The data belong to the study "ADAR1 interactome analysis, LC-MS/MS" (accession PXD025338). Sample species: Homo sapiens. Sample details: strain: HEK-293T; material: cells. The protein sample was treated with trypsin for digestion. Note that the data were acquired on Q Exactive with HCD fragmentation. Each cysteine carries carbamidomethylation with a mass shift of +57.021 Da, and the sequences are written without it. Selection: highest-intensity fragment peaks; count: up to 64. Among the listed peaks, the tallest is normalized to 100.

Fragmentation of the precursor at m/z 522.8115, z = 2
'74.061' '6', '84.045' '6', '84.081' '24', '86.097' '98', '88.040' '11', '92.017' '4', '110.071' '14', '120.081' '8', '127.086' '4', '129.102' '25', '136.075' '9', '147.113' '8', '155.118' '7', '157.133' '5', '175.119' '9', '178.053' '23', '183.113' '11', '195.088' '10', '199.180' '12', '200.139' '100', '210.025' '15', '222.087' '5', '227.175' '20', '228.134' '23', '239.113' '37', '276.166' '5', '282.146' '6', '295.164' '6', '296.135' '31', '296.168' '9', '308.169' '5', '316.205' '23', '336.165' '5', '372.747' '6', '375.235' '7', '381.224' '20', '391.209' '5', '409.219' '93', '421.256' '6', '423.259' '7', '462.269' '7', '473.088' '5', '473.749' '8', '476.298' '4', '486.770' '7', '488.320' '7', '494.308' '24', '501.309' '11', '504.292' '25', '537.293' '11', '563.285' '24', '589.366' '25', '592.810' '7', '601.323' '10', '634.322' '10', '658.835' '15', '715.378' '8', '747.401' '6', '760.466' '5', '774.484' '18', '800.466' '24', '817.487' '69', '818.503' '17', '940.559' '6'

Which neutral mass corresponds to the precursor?
1043.608 Da, which is the difference m/z − 1.00728 multiplied by 2.

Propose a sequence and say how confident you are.
NIGK[Carbamyl]TLVTR
Posterior probability: 90%
Lower-ranked matches: none close

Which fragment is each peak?
200.139	a2
86.097	Imm-L/I
817.487	y7
589.366	y5
800.466	y7-NH3
228.134	b2
175.119	y1
375.235	y3
488.320	y4
74.061	Imm-T
760.466	y6
276.166	y2

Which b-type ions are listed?
b2.